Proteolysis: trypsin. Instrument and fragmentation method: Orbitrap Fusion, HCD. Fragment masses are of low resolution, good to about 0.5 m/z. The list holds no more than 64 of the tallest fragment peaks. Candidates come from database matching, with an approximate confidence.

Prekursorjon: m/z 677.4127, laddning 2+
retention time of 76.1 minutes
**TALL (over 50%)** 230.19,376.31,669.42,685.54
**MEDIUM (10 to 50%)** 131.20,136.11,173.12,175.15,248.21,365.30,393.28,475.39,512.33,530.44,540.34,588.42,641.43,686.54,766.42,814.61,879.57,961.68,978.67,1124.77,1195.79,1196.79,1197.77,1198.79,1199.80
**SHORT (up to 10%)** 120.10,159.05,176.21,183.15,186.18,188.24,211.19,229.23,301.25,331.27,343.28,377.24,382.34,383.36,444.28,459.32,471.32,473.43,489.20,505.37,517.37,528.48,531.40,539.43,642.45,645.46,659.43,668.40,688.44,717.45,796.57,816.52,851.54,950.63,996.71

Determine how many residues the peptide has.
7 amino acid residues.

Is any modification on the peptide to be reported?
Yes, record a TMT 6/10/11-plex tag on the N-terminus and a TMT 6/10/11-plex tag on K7.

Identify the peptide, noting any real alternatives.
(tmt)-YFEPLVK(tmt)
Certainty: confident, 99%

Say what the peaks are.
376.31 y1
475.39 y2
588.42 y3
685.54 y4
343.28 y4++
814.61 y5
961.68 y6
393.28 b1
540.34 b2
669.42 b3
766.42 b4
879.57 b5
978.67 b6
796.57 y5-H2O
365.30 a1
512.33 a2
641.43 a3
851.54 a5
950.63 a6
668.40 precursor-H2O++
120.10 immonium F
136.11 immonium Y
377.24 y1 13C
686.54 y4 13C